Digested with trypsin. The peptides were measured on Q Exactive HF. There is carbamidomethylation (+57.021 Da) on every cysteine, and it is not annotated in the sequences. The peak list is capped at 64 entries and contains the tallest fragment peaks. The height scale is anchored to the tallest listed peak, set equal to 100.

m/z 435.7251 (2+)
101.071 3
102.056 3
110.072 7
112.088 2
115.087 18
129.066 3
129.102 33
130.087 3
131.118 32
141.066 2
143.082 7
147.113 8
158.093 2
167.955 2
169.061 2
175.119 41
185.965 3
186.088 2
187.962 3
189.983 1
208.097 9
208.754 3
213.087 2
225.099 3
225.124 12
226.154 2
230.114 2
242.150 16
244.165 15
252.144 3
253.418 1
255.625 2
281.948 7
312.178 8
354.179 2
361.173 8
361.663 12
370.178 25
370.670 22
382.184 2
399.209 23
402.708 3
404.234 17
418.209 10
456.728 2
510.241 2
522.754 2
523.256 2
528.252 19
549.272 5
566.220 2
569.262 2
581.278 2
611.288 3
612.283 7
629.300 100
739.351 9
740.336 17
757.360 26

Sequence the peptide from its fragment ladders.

For the precursor at m/z 435.7251 in charge state 2+, the neutral mass is 869.436 Da.

y ions, from the C-terminus, starting at water plus a proton (19.018):
y1 175.119: +156.101 = R
y2 312.178: +137.059 = H
y3 399.209: +87.031 = S
y4 528.252: +129.043 = E
y5 629.300: +101.048 = T
y6 757.360: +128.060 = Q
Intact peptide (MH+) less the final y ion: 113.08 = L/I

Result: IQTESHR, 869.436 Da (calculated). The steps do not tell L from I, so the letters chosen there are not shown by the ladders.

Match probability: 0.99
Marked peaks:
imm(Q) 101.071
imm(E) 102.056
imm(H) 110.072
imm(R-NH3) 112.088
y1-NH3 158.093
y1 175.119
internal-SH 225.099
b2-NH3 225.124
internal-QT 230.114
b2 242.150
y4-H2O^2 255.625
y2 312.178
y6-H2O^2 370.178
y6-NH3^2 370.670
y3-NH3 382.184
y3 399.209
y4-H2O 510.241
y4 528.252
y5-H2O 611.288
y5 629.300
y6-H2O 739.351
y6-NH3 740.336
y6 757.360